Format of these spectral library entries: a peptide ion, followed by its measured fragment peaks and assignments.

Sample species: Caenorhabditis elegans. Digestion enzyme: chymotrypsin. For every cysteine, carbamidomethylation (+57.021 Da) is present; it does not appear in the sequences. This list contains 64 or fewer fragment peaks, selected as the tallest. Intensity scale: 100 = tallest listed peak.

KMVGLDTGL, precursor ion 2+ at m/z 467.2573
189.124,100 [y2]
132.102,92 [y1]
143.118,59
529.318,52 [b5]
129.102,37
359.212,36 [b3]
644.345,35 [b6]
387.189,30 [y4-H2O]
199.072,25 [internal-DT-H2O]
416.234,25 [b4]
217.082,25 [internal-DT]
681.395,24
171.113,21 [y2-H2O]
385.209,20 [internal-VGLD]
189.088,18 [internal-DT-CO]
159.077,17 [internal-TG]
256.093,17 [internal-DTG-H2O]
290.172,16 [y3]
661.332,15
286.141,15 [internal-GLD]
369.178,15
288.138,14 [internal-MVG]
802.415,13 [b8]
453.320,13
183.150,12
727.383,12 [b7-H2O]
260.143,12 [b2]
501.323,12 [a5]
373.228,10
283.214,9
444.210,8
231.117,8 [internal-MV]
274.104,8 [internal-DTG]
225.106,8
784.403,7 [b8-H2O]
203.122,7 [internal-MV-CO]
745.393,7 [b7]
270.182,7 [internal-VGL]
699.387,6
426.200,6
543.279,6
801.438,6
197.165,6
493.206,6
215.122,6
324.175,6
167.118,5
486.257,5
693.345,5
242.133,5 [b2-H2O]
626.335,5 [b6-H2O]
756.409,5
516.250,5
171.077,5
517.282,5
525.268,5
229.119,5 [internal-LD]
241.166,4
131.082,4 [internal-TG-CO]
141.103,4
430.249,4
343.162,4
144.066,4
726.417,4
Est. probability: 99%

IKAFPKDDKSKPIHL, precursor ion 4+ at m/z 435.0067
869.537,100
269.161,28 [y2]
187.108,27
1277.724,15 [y11]
1146.628,15
479.298,14 [y4]
191.118,14
226.155,12
418.246,12
799.432,8
251.151,8 [y2-H2O]
221.129,8
456.210,8 [internal-PKDD]
584.305,7 [internal-PKDDK]
288.204,6
694.425,6 [y6]
156.077,6
921.480,6
270.193,6
341.183,6 [internal-PKD]
563.331,5
1118.634,5
1164.641,5
1052.574,5 [y9]
1180.671,5 [y10]
615.326,5
225.171,5
1049.576,5
1009.566,4
822.520,4 [y7]
937.549,4 [y8]
347.208,3 [internal-KAF]
231.150,3
607.393,3 [y5]
329.198,3
223.156,3
157.109,3
1293.699,3
806.452,3
641.337,3
671.337,3 [internal-PKDDKS]
226.119,3
242.198,3
375.203,3
359.157,3 [internal-KDD]
635.316,3
702.379,2
366.215,2
182.129,2
155.118,2
802.410,2
219.113,2
244.130,2
392.230,2
279.146,2
431.262,2
691.426,2
211.145,2
476.299,2 [internal-KPIH]
1259.713,2 [y11-H2O]
487.252,2 [internal-KDDK]
1424.792,2 [y12]
891.468,2
731.373,2
Est. probability: 99%

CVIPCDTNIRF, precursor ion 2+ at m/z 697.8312
1022.474,100 [y8]
232.112,58 [a2]
260.107,40 [b2]
1135.558,14 [y9]
650.363,14 [y5]
925.421,12 [y7]
875.406,8
765.390,7 [y6]
373.191,4 [b3]
169.097,4
1005.448,3 [y8-NH3]
931.464,3
215.085,3
258.091,2 [internal-PC]
141.102,2
701.294,2 [internal-PCDTNI]
133.043,2 [a1]
857.396,2
588.210,2 [internal-PCDTN]
129.102,2
373.118,2 [internal-PCD]
230.096,2 [internal-PC-CO]
988.488,2
503.294,2
345.196,2 [a3]
438.205,1
435.272,1 [y3]
549.316,1 [y4]
187.090,1
322.188,1 [y2]
1004.466,1 [y8-H2O]
161.038,1
474.166,1 [internal-PCDT]
Est. probability: 99%

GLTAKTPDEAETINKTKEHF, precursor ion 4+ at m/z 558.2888
1489.590,100
1658.806,50 [y14]
903.469,26 [y7]
157.133,22
1326.526,20
1759.855,19 [y15]
303.145,19 [y2]
1471.579,19
661.331,17 [y5]
1117.601,17 [y9]
171.113,16 [b2]
402.235,16 [internal-TAKT]
1317.682,15 [y11]
1246.644,15 [y10]
1418.553,14
1308.515,13
182.081,12
1493.726,11
235.107,11
1511.739,11
185.128,11
301.187,10 [internal-TAK]
200.139,10
731.422,10
1016.553,9 [y8]
213.087,9
2060.031,9 [y18]
1446.725,9 [y12]
1887.947,9 [y16]
1280.522,9
789.423,8 [y6]
413.167,8 [internal-PDEA]
643.258,8 [internal-PDEAET]
1465.730,7
1640.795,7 [y14-H2O]
1561.753,7 [y13]
402.206,7
432.188,7 [y3]
342.130,6 [internal-PDE]
626.338,6
542.211,6 [internal-PDEAE]
230.114,6
560.284,6 [y4]
173.092,6
1428.715,6 [y12-H2O]
831.384,6
738.387,5
1400.542,5
1741.841,5 [y15-H2O]
952.526,5
187.144,5
166.086,5 [y1]
226.119,5
851.406,5
399.226,4
727.779,4
215.139,4
666.262,4
496.250,4 [internal-TKEH]
766.410,4 [b8-H2O]
1594.777,4
283.128,4
885.456,4 [y7-H2O]
400.151,4
Est. probability: 99%